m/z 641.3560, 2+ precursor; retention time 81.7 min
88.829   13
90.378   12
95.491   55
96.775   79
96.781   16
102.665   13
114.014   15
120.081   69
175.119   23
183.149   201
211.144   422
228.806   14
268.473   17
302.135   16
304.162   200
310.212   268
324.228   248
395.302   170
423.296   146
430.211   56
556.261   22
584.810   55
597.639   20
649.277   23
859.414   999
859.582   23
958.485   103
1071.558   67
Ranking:
1) LPLVPLTEDER (0.99)
Modifications: none
Molecular formula: C57H96N14O19
Calculated mass: 1280.6976 Da
Share of listed intensity explained: 89%
Species: Bacillus subtilis
Ions assigned:
175.119 → y1
183.149 → a2
211.144 → b2
304.162 → y2
310.212 → internal PLV
324.228 → b3
395.302 → a4
423.296 → b4
430.211 → y7++
556.261 → internal PLTED
584.810 → y10++
649.277 → y5
859.414 → y7
958.485 → y8
1071.558 → y9

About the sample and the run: The study covers Escherichia coli and Bacillus subtilis subsp. subtilis 6051-HGW. Experimental condition: strain: ATCC 6051; material: cells; medium: Bacillus minimal medium with glucose; treatment: glucose-2-13C labeling; dose: 0% 13C2 glucose (natural abundance). Proteolysis: trypsin. The fragmentation method was HCD, and the measurements were made on Q Exactive Plus.